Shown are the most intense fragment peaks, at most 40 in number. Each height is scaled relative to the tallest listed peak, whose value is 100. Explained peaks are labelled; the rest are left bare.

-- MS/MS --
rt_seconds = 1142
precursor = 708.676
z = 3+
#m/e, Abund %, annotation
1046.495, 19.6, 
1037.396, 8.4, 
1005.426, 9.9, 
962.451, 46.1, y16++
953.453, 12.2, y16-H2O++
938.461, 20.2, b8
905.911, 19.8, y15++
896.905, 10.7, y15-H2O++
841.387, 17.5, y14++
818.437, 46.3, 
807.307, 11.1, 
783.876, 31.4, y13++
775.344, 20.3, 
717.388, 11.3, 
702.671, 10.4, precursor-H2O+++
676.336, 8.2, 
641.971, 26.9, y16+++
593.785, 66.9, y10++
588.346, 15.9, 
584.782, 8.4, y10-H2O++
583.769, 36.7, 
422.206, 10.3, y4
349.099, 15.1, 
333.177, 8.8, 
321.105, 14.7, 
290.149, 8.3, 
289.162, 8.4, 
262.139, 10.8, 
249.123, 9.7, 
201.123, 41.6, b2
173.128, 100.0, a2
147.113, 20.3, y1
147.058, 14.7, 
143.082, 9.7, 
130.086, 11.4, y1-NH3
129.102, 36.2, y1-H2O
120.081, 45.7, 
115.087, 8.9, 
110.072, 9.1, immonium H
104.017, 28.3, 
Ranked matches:
1) SILEDHKDLRDNEHSGMK [0.90]
PTMs: none
Chemical formula: C87H142N28O32S
Explained intensity: 57%
Bonds covered: 7 of 17
Source protein: Sperm-associated microtubule inner protein 4 (SPMIP4, Q8N865)
Protein positions: 560-577
Protein's organism: Homo sapiens
Measured neutral mass: 2123.006 Da

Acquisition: Sample species: Homo sapiens. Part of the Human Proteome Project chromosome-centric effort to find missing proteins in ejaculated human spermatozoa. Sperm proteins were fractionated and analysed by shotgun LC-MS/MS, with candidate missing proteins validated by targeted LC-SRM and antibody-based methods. Sample details: material: ejaculated spermatozoa. The protease here was trypsin. The spectra were recorded with HCD fragmentation.